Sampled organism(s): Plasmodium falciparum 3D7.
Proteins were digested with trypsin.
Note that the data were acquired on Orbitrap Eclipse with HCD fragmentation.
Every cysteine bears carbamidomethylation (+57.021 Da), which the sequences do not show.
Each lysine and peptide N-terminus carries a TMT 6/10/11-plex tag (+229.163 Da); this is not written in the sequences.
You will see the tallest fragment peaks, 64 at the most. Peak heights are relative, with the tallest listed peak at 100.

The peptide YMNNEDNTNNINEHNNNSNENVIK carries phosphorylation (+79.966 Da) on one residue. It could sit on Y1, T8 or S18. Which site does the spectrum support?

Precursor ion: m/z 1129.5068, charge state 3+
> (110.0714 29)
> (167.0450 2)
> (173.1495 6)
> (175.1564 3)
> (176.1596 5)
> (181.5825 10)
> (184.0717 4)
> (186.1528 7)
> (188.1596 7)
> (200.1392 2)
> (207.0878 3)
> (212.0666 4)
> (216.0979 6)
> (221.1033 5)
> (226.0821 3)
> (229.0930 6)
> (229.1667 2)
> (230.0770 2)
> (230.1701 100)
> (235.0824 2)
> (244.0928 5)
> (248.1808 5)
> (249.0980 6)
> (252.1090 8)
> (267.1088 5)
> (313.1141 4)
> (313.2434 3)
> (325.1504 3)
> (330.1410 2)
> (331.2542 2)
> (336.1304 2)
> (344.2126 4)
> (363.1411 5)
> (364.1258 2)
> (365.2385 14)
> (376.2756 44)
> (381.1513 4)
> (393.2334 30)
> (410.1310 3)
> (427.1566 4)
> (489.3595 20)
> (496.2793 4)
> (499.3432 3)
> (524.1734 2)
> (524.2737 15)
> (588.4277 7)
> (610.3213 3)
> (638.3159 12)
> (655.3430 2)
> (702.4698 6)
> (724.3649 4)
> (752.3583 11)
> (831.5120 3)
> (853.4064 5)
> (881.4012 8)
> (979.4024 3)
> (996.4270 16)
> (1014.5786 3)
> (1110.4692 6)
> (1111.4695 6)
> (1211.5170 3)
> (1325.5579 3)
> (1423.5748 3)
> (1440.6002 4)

The residue carrying it is S18: YMNNEDNTNNINEHNNNS(ph)NENVIK. Placement on S18 fits b8 at 1211.5170 and b9 at 1325.5579; placement on T8 does not. Checked against b1 at 393.2334, b2 at 524.2737 and b6 at 996.4270: S18 fits, no fit for Y1.

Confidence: confident
Fragment assignments: 376.2756: y1 | 489.3595: y2 | 588.4277: y3 | 702.4698: y4 | 831.5120: y5 | 393.2334: b1 | 524.2737: b2 | 638.3159: b3 | 752.3583: b4 | 881.4012: b5 | 996.4270: b6 | 1110.4692: b7 | 1211.5170: b8 | 1325.5579: b9 | 1014.5786: y7-H3PO4 | 979.4024: b6-NH3 | 365.2385: a1 | 496.2793: a2 | 610.3213: a3 | 724.3649: a4 | 853.4064: a5 | 216.0979: internal NT | 226.0821: internal NE-H2O | 229.0930: internal NN | 230.0770: internal DN | 244.0928: internal NE | 249.0980: internal EH-H2O | 252.1090: internal HN | 267.1088: internal EH | 330.1410: internal NTN | 363.1411: internal NEH-H2O | 381.1513: internal NEH | 110.0714: imm. H | 230.1701: intact tag | 1111.4695: b7 M+1